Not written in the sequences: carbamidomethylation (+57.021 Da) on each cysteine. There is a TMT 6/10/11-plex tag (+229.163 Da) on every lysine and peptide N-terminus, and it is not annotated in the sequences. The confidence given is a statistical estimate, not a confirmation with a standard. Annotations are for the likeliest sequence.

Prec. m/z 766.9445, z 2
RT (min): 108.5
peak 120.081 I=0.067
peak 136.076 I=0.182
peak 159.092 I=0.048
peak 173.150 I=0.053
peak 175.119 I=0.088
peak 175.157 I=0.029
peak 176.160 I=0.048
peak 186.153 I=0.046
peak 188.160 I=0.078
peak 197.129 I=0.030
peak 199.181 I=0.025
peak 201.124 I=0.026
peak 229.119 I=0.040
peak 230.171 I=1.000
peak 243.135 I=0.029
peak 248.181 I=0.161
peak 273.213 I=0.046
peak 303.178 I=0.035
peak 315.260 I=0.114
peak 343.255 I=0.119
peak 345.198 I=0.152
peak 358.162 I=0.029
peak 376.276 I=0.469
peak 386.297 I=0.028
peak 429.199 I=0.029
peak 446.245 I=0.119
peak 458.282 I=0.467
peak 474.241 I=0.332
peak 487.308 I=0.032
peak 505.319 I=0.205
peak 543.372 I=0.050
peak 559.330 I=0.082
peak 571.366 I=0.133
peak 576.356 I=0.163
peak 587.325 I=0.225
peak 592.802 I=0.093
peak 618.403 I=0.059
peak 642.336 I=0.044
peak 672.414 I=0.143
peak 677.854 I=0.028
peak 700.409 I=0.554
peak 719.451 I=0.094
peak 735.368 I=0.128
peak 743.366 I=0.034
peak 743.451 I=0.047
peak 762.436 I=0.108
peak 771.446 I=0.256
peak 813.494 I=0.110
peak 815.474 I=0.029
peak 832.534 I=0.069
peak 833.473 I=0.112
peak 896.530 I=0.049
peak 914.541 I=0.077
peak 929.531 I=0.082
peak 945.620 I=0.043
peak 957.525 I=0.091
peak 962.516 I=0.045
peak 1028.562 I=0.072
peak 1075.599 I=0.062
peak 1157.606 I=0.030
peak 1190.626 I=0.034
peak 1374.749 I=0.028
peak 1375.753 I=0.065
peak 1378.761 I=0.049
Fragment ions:
- y1, 376.276
- y2, 505.319
- y3, 576.356
- y4, 762.436
- y5, 833.473
- y6, 962.516
- y7, 1075.599
- y8, 1190.626
- b1, 343.255
- b2, 458.282
- b3, 571.366
- b4, 700.409
- b5, 771.446
- b6, 957.525
- b7, 1028.562
- b8, 1157.606
- y2-H2O, 487.308
- y3-NH3, 559.330
- a1, 315.260
- a3, 543.372
- a4, 672.414
- a5, 743.451
- a6, 929.531
- internal-DL-CO, 201.124
- internal-DL, 229.119
- internal-LE, 243.135
- internal-DLE, 358.162
- internal-DLEA, 429.199
- imm. W, 159.092
- whole tag, 230.171
Candidate sequences:
1. LDLEAWAEK (confidence 99%)
PTMs: only the fixed ones
Molecular formula: C65[13C]8H115N13[15N]2O20
Mass error: +6.0 ppm
Matched intensity: 63%
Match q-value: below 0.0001
Source protein: Voltage-dependent calcium channel subunit alpha-2/delta-2 (Cacna2d2, Q6PHS9)
Protein's organism: Mus musculus
Residues whose order the peaks leave open: none

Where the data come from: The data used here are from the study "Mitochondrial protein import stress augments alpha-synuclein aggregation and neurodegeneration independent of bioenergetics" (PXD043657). Taxonomy: Mus musculus. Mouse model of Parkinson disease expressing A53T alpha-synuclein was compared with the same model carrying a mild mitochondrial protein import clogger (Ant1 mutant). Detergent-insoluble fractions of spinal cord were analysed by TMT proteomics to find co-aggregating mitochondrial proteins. Sample conditions: material: spinal cord, Triton X-100 insoluble fraction; extract: 0.5% Triton X-100 insoluble fraction. The protease used was trypsin. The instrument used was Orbitrap Fusion Lumos.